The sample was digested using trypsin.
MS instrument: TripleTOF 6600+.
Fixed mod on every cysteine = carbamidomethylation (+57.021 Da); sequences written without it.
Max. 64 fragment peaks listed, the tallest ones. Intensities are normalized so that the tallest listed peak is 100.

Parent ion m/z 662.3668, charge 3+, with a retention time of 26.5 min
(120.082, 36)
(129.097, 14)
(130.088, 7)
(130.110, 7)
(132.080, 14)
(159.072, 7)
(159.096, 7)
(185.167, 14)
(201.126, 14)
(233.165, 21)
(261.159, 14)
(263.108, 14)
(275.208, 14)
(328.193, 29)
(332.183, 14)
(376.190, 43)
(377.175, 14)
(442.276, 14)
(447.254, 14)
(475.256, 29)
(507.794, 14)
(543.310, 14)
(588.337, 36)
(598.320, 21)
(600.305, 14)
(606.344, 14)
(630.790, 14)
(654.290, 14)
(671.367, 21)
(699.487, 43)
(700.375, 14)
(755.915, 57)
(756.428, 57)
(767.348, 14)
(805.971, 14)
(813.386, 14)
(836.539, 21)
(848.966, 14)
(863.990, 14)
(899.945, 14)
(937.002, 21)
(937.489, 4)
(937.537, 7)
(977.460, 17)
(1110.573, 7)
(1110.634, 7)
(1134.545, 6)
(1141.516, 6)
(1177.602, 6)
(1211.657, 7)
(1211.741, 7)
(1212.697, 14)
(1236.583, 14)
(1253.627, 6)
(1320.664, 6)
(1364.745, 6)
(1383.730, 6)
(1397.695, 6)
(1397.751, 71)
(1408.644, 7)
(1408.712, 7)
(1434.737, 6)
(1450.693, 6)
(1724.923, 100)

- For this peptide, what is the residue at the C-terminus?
  Residue: lysine (K).

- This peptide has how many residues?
  The peptide has 17 residues.

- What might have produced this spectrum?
  LFDVLGENNFHPLTIKK, probability 99%

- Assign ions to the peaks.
  120.082 (imm. F), 130.088 (y1-NH3), 233.165 (a2), 261.159 (b2), 275.208 (y2), 376.190 (b3), 475.256 (b4), 588.337 (b5), 606.344 (y10++), 699.487 (y6), 755.915 (y13++), 836.539 (y7), 1397.751 (y12), 1724.923 (y15)

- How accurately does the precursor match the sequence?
  m/z (calc) = 662.3667; error = +0.2 ppm.

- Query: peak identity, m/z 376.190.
  The peak at m/z 376.190 is the ion b3, which here means the first 3 residues (LFD), charge 1+.